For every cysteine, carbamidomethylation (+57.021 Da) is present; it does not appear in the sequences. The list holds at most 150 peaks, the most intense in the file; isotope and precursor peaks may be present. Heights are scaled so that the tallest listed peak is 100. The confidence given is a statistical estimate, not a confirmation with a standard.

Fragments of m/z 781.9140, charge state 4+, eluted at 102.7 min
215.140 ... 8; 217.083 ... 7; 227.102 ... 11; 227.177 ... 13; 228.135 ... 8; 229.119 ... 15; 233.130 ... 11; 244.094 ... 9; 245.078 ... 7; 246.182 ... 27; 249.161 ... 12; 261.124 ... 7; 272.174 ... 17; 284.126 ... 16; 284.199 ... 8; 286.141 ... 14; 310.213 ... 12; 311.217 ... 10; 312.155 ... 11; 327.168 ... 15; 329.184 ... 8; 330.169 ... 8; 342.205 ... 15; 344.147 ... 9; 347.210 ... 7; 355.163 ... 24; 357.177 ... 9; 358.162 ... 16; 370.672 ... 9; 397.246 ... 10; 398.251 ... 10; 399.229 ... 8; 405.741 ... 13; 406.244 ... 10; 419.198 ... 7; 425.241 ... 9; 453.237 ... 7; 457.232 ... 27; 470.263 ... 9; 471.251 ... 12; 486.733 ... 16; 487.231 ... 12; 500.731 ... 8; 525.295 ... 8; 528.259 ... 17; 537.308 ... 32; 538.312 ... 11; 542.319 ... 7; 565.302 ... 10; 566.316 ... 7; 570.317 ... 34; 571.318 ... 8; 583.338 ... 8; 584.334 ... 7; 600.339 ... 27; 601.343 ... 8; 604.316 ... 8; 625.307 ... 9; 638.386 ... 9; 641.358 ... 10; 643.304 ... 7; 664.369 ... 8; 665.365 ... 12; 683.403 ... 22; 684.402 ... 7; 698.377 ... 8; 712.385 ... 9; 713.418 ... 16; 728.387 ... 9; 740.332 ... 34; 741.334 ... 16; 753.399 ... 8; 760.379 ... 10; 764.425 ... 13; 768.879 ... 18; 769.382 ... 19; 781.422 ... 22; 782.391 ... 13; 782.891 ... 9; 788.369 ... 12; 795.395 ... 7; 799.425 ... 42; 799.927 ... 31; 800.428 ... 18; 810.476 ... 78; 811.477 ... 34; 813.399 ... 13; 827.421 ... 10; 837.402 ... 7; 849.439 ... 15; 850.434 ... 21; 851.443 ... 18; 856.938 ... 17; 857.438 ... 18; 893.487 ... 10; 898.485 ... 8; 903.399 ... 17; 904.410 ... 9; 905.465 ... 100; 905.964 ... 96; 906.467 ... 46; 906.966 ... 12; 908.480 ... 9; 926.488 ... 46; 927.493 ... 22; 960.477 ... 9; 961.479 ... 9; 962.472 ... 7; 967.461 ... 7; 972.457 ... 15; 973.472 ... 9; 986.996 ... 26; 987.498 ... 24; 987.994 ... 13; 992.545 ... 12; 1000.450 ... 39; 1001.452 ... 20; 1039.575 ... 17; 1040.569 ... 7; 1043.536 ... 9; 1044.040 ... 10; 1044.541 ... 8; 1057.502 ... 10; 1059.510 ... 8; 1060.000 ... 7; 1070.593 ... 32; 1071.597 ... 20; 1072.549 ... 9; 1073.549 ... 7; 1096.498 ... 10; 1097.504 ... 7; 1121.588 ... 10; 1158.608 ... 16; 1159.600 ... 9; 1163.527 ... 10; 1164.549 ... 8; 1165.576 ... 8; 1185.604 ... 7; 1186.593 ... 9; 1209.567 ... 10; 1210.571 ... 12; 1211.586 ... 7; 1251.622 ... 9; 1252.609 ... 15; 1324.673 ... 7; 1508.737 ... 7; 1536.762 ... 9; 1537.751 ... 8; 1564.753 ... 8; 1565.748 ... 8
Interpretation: IVEDLIADGLLYPDAANRDPYPLSD(-18.01)GIVK (confidence 75%); alternatively IVEDLIADGLLYPDAANRDPYPLS(-18.01)DGIVK (confidence 10%); alternatively something else (confidence 15%)
Too few site-determining ions to place the modification firmly.
Precursor neutral mass: 3123.627 Da
Labelled peaks, taking the likeliest candidate:
y17 2+ 905.465
y17 2+ isotope 905.964
y8 810.476
y17 2+ 2nd isotope 906.467
b9 926.488
y15 2+ 799.425
y8 isotope 811.477
b5 570.317
y10 1070.593
y15 2+ isotope 799.927
y6 600.339
b4 457.232
y2 246.182
y18 2+ 986.996
int(PDAA) 355.163
y18 2+ isotope 987.498
b6 683.403
b9 isotope 927.493
y10 isotope 1071.597
y16 2+ isotope 857.438
y15 2+ 2nd isotope 800.428
b10 1039.575
y16 2+ 856.938
y7 713.418
int(EDL) 358.162
int(PDA) 284.126
b3 342.205
int(DGL) 286.141
y8 2+ 405.741
y18 2+ 2nd isotope 987.994
int(EDLI) 471.251
y17 2+ 3rd isotope 906.966
int(PLSD(-18.01)GI) 565.302
y19 2+ isotope 1044.040
y8 2+ isotope 406.244
int(ADG) 244.094
int(PDAANR) 625.307
int(IADG) 357.177
b9-H2O 908.480
y19 2+ 1043.536
int(VED) 344.147
y13 2+ 728.387
y6 isotope 601.343
y19 2+ 2nd isotope 1044.541
int(GLL) 284.199
b5 isotope 571.318
b10 isotope 1040.569
b6 isotope 684.402
a5 542.319

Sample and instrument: The study's record names Candidatus Kuenenia stuttgartensis and Candidatus Brocadia sapporoensis. Sample conditions: material: enrichment culture biomass. The protease used was trypsin. Note that the data were acquired on Q Exactive with HCD fragmentation.